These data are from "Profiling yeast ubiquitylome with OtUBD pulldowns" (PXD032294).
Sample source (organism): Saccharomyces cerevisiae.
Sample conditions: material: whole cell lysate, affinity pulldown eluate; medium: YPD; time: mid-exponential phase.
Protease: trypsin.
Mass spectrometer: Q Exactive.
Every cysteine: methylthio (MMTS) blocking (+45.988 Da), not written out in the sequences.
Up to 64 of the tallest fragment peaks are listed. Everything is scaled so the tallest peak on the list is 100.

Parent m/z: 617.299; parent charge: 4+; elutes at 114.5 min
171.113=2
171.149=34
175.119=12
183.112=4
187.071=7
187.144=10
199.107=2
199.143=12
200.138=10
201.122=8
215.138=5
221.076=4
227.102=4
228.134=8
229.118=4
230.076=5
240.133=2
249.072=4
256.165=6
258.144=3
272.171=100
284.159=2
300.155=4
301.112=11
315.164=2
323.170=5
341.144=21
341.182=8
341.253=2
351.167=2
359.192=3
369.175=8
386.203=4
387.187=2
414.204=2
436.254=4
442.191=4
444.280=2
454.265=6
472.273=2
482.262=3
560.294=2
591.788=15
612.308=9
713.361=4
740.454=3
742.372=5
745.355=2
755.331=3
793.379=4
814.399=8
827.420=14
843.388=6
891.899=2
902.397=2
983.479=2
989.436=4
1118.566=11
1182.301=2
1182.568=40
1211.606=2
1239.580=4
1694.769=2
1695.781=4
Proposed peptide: ADNISPEDYHLFHLTTPQDPR
Certainty: 99%
Mods: none
Share of listed intensity explained: 40%
Protein: 2-(3-amino-3-carboxypropyl)histidine synthase subunit 2 (DPH2, P32461)
Location: 240-260
Organism: Saccharomyces cerevisiae
Neutral mass: 2465.167 Da
Assignments:
ion	m/z
y2	272.171
internal-PQD	341.144
y1	175.119
b3	301.112
y5	612.308
y7	814.399
b2	187.071
y6	713.361
internal-TTP	300.155
a4	386.203
internal-TPQD	442.191
internal-PEDYHL	755.331
internal-NIS	315.164
y16^2+	983.479
b4	414.204
y10	1211.606